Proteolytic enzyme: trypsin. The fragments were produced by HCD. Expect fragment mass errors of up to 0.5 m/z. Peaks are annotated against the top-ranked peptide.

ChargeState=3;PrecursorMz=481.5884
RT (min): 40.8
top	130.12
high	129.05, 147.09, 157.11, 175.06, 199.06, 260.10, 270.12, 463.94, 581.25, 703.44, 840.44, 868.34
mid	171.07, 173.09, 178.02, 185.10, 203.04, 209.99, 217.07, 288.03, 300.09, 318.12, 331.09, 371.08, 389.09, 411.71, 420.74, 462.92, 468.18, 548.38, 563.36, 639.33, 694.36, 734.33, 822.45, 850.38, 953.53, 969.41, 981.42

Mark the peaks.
{"130.12": "y1-NH3", "840.44": "y7", "147.09": "y1", "175.06": "a2", "703.44": "y6", "129.05": "y1-H2O", "260.10": "y2", "420.74": "y7^2", "953.53": "y8", "300.09": "b3-H2O", "203.04": "b2", "822.45": "y7-H2O", "411.71": "y7-H2O^2", "563.36": "y10^2", "371.08": "b7^2", "318.12": "b3", "185.10": "b2-H2O"}

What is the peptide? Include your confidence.
TTDTAIHTDNLLK
Posterior probability: 99%